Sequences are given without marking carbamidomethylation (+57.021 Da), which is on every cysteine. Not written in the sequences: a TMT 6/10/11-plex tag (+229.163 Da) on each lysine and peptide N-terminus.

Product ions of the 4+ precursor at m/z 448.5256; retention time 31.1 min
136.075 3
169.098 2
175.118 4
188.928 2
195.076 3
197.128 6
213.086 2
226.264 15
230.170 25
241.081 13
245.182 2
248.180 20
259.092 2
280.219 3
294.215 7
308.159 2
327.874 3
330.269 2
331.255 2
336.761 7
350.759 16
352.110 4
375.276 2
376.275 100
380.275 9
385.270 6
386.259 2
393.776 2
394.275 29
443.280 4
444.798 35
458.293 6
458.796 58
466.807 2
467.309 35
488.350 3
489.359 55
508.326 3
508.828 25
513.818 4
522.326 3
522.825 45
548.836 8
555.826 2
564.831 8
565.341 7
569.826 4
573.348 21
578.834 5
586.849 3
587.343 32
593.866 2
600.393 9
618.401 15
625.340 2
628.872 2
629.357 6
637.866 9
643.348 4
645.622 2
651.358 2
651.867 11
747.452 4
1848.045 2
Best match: KLSEQEELK
Match confidence: 99%
Also possible: n/a
Mods: only the fixed ones
Formula: C71[13C]12H142N15[15N]3O24
Calculated mass: 1790.0758 Da
Error: -1.4 ppm
Backbone bonds with an ion: 8 of 8
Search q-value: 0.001
Taxon: Homo sapiens
Observed mass: 1790.073 Da
Order not shown by the fragments: none
Peak labels: 376.275 = y1, 489.359 = y2, 245.182 = y2²⁺, 618.401 = y3, 294.215 = b1²⁺, 350.759 = b2²⁺, 394.275 = b3²⁺, 458.796 = b4²⁺, 522.825 = b5²⁺, 587.343 = b6²⁺, 651.867 = b7²⁺, 600.393 = y3-H2O, 385.270 = b3-H2O²⁺, 513.818 = b5-H2O²⁺, 578.834 = b6-NH3²⁺, 643.348 = b7-NH3²⁺, 241.081 = EE-H2O internal, 259.092 = EE internal, 230.170 = whole tag

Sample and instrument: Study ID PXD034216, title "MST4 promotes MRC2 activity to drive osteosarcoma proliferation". Species sampled: Homo sapiens. Proteins were digested with trypsin. Mass spectrometer Orbitrap Fusion, fragmentation HCD.